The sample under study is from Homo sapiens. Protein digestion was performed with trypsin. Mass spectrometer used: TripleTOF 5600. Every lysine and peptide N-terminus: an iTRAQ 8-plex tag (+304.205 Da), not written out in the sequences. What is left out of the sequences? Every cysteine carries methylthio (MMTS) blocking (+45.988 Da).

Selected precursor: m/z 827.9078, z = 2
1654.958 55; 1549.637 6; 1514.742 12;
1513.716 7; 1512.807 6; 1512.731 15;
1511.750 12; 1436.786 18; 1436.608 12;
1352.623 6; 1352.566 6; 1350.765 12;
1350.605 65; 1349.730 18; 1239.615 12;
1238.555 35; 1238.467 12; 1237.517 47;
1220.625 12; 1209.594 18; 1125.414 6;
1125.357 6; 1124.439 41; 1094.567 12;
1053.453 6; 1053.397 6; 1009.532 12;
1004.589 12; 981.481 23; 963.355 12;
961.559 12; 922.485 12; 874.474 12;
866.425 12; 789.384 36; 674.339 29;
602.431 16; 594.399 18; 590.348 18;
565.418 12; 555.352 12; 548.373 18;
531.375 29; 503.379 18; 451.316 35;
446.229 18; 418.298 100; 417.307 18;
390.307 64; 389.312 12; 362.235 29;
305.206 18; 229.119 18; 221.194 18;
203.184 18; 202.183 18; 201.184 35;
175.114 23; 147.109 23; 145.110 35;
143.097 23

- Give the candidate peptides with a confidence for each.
  ILACDDLDEAAR
Reliability: firm
Could also be: nothing close

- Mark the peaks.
  * 418.298 = b1
* 390.307 = a1
* 1237.517 = y11
* 1124.439 = y10
* 789.384 = y7
* 531.375 = b2
* 674.339 = y6
* 981.481 = b6
* 446.229 = y4
* 503.379 = a2
* 1209.594 = b8
* 866.425 = b5
* 1094.567 = b7
* 1053.397 = y9

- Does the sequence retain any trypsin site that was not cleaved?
  No.

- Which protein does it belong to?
  Succinate--CoA ligase [ADP-forming] subunit beta, mitochondrial (SUCLA2, Q9P2R7), residues 427 to 438.

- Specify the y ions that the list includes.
  y4, y6, y7, y9, y10 and y11.

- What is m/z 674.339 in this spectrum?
  m/z 674.339: y6, the last 6 residues (LDEAAR), charge 1+.